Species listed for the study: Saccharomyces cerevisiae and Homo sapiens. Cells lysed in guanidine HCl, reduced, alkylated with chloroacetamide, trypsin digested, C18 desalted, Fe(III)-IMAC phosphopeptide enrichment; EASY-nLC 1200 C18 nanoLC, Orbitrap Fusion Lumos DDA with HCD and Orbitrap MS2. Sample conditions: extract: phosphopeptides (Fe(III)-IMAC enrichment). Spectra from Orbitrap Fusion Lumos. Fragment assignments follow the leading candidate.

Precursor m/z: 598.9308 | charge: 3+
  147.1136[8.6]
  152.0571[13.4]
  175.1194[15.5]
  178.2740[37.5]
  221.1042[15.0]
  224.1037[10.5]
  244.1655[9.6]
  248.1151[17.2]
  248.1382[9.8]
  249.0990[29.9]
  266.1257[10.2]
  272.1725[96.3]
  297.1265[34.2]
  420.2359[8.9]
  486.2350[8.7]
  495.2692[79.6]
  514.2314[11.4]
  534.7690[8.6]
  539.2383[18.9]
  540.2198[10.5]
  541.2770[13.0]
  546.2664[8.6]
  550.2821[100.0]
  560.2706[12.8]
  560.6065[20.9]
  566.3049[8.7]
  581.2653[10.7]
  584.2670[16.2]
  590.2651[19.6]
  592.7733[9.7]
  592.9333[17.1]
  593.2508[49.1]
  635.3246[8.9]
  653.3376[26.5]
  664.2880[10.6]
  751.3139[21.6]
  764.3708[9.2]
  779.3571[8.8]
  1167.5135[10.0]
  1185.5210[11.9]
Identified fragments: none
Hits: unassigned